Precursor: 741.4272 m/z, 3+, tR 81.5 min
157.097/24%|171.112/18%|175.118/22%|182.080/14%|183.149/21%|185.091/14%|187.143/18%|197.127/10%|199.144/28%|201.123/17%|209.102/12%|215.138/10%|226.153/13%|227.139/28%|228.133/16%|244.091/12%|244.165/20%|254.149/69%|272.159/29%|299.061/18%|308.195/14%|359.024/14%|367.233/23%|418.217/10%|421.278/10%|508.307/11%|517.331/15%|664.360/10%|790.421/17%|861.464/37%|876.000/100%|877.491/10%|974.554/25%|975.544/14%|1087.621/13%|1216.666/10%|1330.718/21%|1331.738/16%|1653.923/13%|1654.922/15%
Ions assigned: 517.331 is y4, 790.421 is y7 +SAD, 861.464 is y8 +A, 974.554 is y9 +I, 1087.621 is y10 +L, 1216.666 is y11 +E, 1330.718 is y12 +N, 1653.923 is y15 +PLL, 876.000 is y16(2+) +P, 171.112 is b1 +[Carbamidomethyl]-L, 272.159 is b2 +T, 254.149 is b2-H2O, 367.233 is b3-H2O, 244.165 is a2, 157.097 is int(SP-CO), 185.091 is int(SP), 187.143 is int(TI-CO), 197.127 is int(TI-H2O), 201.123 is int(IS), 215.138 is int(TI), 228.133 is int(LN), 244.091 is int(NE), 308.195 is int(PPL), 421.278 is int(PPLL), 664.360 is int(PPLLNE), 1654.922 is y15 iso1
Best candidate: [Carbamidomethyl]-LTISPPLLNELIASADKLEK
Probability correct: 85%
Close rivals: something unlisted (prob. 15%)
Mods: carbamidomethylation on the N-terminus
Precursor mass error: +1.3 ppm
Share of listed intensity explained: 71%
Cleavages seen: 11 of 19
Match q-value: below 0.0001
Protein: Transaldolase (PTTT1_LOCUS7228, A0A8J9X1Q8)
Organism: Phaeodactylum tricornutum

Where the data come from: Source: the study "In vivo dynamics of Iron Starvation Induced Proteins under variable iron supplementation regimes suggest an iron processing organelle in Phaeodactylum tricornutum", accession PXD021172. Sample origin: Phaeodactylum tricornutum. The sample was digested using trypsin. Spectra from Q Exactive Plus.